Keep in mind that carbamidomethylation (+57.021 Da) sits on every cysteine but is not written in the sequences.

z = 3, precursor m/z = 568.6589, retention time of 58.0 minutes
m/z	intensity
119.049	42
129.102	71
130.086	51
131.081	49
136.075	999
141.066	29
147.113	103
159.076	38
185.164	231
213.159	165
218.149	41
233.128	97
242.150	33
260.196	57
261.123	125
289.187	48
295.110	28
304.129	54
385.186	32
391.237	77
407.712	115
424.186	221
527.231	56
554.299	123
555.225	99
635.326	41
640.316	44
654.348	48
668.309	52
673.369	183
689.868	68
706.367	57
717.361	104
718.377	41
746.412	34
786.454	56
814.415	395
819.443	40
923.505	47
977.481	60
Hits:
#1 VIIAGAGGAAHLPGMVAAK	firm, 99%
Modifications: none
Chemical formula: C76H130N22O20S
Calculated monoisotopic mass: 1702.9552 Da
Mass error: -0.2 ppm
Explained intensity: 28%
Backbone bonds with an ion: 9 of 18
Source protein: N5-carboxyaminoimidazole ribonucleotide mutase (purE, A0AAX1K792)
Protein's organism: Streptococcus mutans
Residues whose order the peaks leave open: V1-I2, G5-A10, P13-V16
Identified fragments:
119.049	42	?
129.102	71	y(1)-18
130.086	51	y(1)-17
131.081	49	?
136.075	999	?
141.066	29	?
147.113	103	y(1)
159.076	38	?
185.164	231	a(2)
213.159	165	b(2)
218.149	41	y(2)
233.128	97	?
242.150	33	int IAG
260.196	57	?
261.123	125	?
289.187	48	y(3)
295.110	28	?
304.129	54	?
385.186	32	?
391.237	77	?
407.712	115	?
424.186	221	?
527.231	56	?
554.299	123	?
555.225	99	?
635.326	41	?
640.316	44	?
654.348	48	y(15)^2+
668.309	52	?
673.369	183	y(7)
689.868	68	y(16)^2+
706.367	57	?
717.361	104	?
718.377	41	?
746.412	34	y(17)^2+
786.454	56	y(8)
814.415	395	?
819.443	40	?
923.505	47	y(9)
977.481	60	?

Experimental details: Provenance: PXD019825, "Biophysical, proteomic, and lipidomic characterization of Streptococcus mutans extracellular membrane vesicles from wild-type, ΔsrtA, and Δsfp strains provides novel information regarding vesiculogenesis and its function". The analysed material came from Streptococcus mutans serotype C. The sample: material: cytoplasmic membrane; medium: Terleckyj defined medium; genotype: sfp deletion. Proteins were digested with trypsin. Instrument = Q Exactive HF.